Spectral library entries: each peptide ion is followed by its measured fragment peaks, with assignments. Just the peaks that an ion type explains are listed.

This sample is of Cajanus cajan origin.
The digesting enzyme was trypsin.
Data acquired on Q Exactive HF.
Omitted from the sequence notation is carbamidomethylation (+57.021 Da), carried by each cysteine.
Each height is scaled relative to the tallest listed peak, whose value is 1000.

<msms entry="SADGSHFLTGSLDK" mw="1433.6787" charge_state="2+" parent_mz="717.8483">
<mass>880.4808 262.1395 147.1131 620.3258 733.4083 130.0867 131.0817 702.2853 815.3699 1017.5397 509.2731 581.2998 519.2781 555.2179 1042.4631 375.2242 527.2227 1060.4709 537.2061 1276.6128 159.0770 674.2861 285.1346 916.4215 282.1198 708.8405 1161.5922 274.1034 797.3618 898.4031 973.4414 462.2571 244.1291 1104.5734 397.1479 245.1142</mass>
<h>1000 879 676 661 609 491 440 438 416 413 413 385 371 364 363 291 287 280 267 231 224 217 132 128 127 124 118 107 105 99 95 89 89 83 82 82</h>
<label>"y8" "y2" "y1" "y6" "y7" "y1-NH3" "a2" "b7" "b8" "y9" "y9^2" "y11^2" "y5" "b6" "b11-H2O" "y3" "a6" "b11" "b6-H2O" "y12" "b2" "a7" "HF internal" "b9" "GSH internal" "prec-H2O^2" "y11" "b3" "b8-H2O" "b9-H2O" "b10" "y4" "y2-H2O" "y10" "DGSH internal" "y2-NH3"</label>
</msms>
Match probability: 0.99